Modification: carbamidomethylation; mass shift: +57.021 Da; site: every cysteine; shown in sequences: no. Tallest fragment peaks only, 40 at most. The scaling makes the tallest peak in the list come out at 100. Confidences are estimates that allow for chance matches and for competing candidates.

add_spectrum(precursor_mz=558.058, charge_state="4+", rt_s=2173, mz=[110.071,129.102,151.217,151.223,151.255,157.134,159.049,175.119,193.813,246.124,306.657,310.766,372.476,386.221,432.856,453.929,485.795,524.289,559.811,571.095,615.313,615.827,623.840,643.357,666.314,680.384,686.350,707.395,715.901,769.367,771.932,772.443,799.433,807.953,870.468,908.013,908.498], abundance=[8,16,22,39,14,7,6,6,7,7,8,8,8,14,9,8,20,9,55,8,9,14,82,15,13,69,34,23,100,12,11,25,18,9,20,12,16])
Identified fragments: 175.119 [y1]; 524.289 [y8++]; 559.811 [y9++]; 623.840 [y10++]; 680.384 [y11++]; 453.929 [y11+++]; 715.901 [y12++]; 772.443 [y13++]; 807.953 [y14++]; 908.013 [y16++]; 615.313 [b6]; 686.350 [b7]; 799.433 [b8]; 870.468 [b9]; 707.395 [y12-NH3++]
Proposed peptide: SKAQAEALALQASLRKEQMR
Confidence in the match: 90%
Next best: none
Modifications: none; Formula: C93H165N31O30S; Matched intensity: 63%; Cleavages seen: 9 of 19; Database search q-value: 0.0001; Protein: Transforming acidic coiled-coil-containing protein 3 (TACC3, Q9Y6A5); Residues: 787-806; Protein's organism: Homo sapiens; Precursor neutral mass: 2228.203 Da; Order not shown by the fragments: S1-Q4, A5-E6, S13-M19

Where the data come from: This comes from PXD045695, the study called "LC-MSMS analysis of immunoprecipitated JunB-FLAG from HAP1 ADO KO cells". The sample analysed here came from Homo sapiens. Sample conditions: strain: HAP1; material: cells; genotype: ADO knockout, transfected with JUNB-FLAG plasmid; health: chronic myelogenous leukemia derived cell line; treatment: non-targeting control siRNA; dose: 25 nM siRNA; medium: IMDM; extract: JUNB-FLAG immunoprecipitation (Flag-Trap), Arg-C digest. Recorded with HCD fragmentation (instrument: Orbitrap Eclipse).